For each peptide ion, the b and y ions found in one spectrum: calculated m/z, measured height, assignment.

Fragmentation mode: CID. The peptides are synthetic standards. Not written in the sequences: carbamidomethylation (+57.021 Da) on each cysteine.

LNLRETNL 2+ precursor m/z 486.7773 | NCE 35
    421.230; 100% b7++
    430.235; 81% y7++
    745.420; 58% y6
    727.410; 50% b6
    228.134; 40% b2
    841.453; 39% b7
    632.336; 31% y5
    246.145; 20% y2
    859.463; 20% y7
    497.319; 16% b4
    626.362; 13% b5
    341.218; 10% b3
    347.193; 8% y3
    373.214; 6% y6++
    476.235; 5% y4
    364.208; 4% b6++
    313.685; 2% b5++

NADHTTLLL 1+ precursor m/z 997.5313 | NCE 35
    866.437; 100% b8
    753.353; 44% b7
    539.221; 7% b5
    640.269; 7% b6
    697.424; 4% y6
    438.173; 3% b4
    812.451; 2% y7

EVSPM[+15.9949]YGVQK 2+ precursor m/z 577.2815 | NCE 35
    419.710; 100% y7++
    463.226; 60% y8++
    838.413; 20% y7
    431.261; 18% y4
    925.445; 18% y8
    594.325; 12% y5
    275.171; 5% y2
    229.118; 3% b2
    316.150; 3% b3
    374.240; 2% y3
    560.238; 2% b5
    741.360; 2% y6
    879.392; 1% b8
    1007.450; 1% b9

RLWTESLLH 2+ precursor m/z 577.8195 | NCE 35
    999.562; 100% b8
    886.478; 25% b7
    269.161; 9% y2
    686.362; 9% b5
    469.277; 7% y4
    773.394; 6% b6
    998.531; 5% y8
    270.192; 2% b2
    456.272; 2% b3
    557.319; 2% b4
    699.367; 2% y6
    885.446; 2% y7
    382.245; 1% y3

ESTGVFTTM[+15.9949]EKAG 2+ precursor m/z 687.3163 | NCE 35
    900.413; 100% y8
    528.755; 83% y10++
    621.288; 37% b6
    649.800; 35% b12++
    753.345; 32% y7
    652.297; 30% y6
    622.795; 24% y12++
    579.279; 16% y11++
    474.219; 14% b5
    614.282; 12% b11++
    551.249; 10% y5
    1056.503; 8% y10
    404.214; 5% y4
    999.482; 5% y9
    1099.461; 5% b10
    722.336; 4% b7
    275.171; 3% y3
    450.710; 3% y8++
    500.244; 3% y9++
    970.419; 3% b9
    1157.551; 3% y11
    1227.556; 3% b11
    326.652; 2% y6++
    823.383; 2% b8

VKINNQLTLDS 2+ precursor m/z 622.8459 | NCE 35
    570.325; 100% b10++
    810.483; 54% b7
    1024.615; 45% b9
    911.531; 35% b8
    573.312; 34% y10++
    697.399; 19% b6
    435.209; 15% y4
    548.293; 15% y5
    569.341; 13% b5
    790.394; 11% y7
    1017.521; 11% y9
    221.077; 10% y2
    456.269; 9% b8++
    455.298; 8% b4
    512.811; 8% b9++
    228.171; 6% b2
    334.161; 6% y3
    676.351; 6% y6
    349.203; 5% b6++
    904.437; 4% y8
    341.255; 3% b3
    405.745; 2% b7++
    1139.642; 2% b10